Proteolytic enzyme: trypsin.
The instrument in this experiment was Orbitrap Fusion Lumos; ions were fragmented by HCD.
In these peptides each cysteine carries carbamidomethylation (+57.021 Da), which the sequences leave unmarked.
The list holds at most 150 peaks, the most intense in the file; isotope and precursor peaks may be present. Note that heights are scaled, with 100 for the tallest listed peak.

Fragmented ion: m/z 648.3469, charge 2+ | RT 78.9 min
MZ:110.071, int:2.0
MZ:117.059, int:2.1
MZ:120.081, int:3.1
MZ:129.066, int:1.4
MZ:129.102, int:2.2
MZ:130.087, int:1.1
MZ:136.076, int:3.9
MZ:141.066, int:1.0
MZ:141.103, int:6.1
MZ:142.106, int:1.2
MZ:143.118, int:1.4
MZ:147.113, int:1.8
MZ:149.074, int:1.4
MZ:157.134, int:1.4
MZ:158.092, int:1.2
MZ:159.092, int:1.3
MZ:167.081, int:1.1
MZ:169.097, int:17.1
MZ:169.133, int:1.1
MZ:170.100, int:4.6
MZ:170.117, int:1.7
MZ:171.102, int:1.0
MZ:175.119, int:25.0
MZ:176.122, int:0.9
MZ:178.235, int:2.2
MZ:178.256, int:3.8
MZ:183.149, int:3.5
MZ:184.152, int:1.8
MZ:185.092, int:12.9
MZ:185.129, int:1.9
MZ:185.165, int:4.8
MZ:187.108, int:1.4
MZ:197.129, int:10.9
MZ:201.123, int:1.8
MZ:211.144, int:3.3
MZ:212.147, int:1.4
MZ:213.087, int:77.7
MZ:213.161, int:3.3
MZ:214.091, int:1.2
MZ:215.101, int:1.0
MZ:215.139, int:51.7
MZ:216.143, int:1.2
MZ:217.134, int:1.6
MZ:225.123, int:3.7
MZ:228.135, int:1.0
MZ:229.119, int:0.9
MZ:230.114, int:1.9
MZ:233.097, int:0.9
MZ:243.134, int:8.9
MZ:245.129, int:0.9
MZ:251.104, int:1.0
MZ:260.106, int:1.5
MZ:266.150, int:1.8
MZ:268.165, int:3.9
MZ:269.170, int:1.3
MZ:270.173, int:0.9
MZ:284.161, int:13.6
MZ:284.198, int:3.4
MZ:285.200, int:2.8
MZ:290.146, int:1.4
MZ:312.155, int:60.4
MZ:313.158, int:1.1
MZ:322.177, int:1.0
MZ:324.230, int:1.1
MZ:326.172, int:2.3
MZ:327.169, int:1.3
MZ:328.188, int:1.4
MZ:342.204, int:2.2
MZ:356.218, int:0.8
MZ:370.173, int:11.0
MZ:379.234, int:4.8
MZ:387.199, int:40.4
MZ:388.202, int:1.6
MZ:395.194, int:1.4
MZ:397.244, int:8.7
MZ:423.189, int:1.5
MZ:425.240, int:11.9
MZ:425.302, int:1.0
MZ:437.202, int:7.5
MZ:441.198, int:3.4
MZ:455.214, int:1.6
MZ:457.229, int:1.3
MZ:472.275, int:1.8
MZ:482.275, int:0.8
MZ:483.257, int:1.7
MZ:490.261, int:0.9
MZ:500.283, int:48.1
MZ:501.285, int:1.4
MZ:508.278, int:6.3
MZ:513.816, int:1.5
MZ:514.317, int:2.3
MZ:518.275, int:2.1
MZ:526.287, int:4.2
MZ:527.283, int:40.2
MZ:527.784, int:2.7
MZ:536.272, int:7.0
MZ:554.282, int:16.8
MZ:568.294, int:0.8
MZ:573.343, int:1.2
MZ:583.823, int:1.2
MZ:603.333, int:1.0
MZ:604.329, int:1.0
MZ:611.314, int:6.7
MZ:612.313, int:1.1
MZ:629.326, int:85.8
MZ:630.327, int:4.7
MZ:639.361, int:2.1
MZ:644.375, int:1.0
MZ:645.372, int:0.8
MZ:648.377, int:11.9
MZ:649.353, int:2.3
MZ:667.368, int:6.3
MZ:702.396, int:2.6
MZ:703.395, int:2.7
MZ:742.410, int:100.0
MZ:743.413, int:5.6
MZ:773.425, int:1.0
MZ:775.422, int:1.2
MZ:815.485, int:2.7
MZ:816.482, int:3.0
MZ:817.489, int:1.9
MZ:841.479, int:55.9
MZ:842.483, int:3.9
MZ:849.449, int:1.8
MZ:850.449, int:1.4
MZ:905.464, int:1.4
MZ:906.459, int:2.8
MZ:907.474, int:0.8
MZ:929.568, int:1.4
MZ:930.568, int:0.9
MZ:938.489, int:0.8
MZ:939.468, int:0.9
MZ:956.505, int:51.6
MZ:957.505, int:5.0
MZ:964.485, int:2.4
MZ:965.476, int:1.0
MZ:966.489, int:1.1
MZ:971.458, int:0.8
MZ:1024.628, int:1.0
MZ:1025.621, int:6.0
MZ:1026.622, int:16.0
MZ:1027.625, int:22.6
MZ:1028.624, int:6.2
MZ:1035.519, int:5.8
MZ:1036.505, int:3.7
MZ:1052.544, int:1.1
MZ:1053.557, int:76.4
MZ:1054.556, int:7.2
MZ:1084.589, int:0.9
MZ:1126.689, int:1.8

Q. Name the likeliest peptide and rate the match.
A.
#1 ELPDVIEIPDR | confident

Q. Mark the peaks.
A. 742.410 (y(6)), 629.326 (y(5)), 213.087 (internal PD), 1053.557 (y(9)), 312.155 (internal PDV), 841.479 (y(7)), 215.139 (a(2)), 956.505 (y(8)), 500.283 (y(4)), 387.199 (y(3)), 527.283 (y(9)(2+)), 175.119 (y(1)), 554.282 (b(5)), 185.092 (internal PD-28), 425.240 (internal LPDV), 370.173 (y(3)-17), 243.134 (b(2)), 437.202 (b(4)-18), 1054.556 (y(9)+i), 536.272 (b(5)-18), 611.314 (y(5)-18), 667.368 (b(6)), 743.413 (y(6)+i), 957.505 (y(8)+i), 185.165 (internal VI-28), 630.327 (y(5)+i), 526.287 (a(5)), 842.483 (y(7)+i), 225.123 (b(2)-18), 183.149 (internal LP-28), 213.161 (internal VI), 211.144 (internal LP), 527.784 (y(9)(2+)+i), 326.172 (internal LPD), 342.204 (internal VIE), 518.275 (y(9)-18(2+)), 483.257 (y(4)-17), 455.214 (b(4)), 388.202 (y(3)+i), 501.285 (y(4)+i), 187.108 (internal DV-28), 328.188 (internal DVI), 290.146 (y(2)), 457.229 (internal DVIE), 158.092 (y(1)-17), 583.823 (y(10)(2+)), 216.143 (a(2)+i), 214.091 (internal PD+i), 612.313 (y(5)-18+i), 313.158 (internal PDV+i), 322.177 (b(3)-18), 215.101 (internal DV), 176.122 (y(1)+i), 938.489 (y(8)-18), 356.218 (internal IEI), 482.275 (y(4)-18)

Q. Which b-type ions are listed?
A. b2, b4, b5 and b6.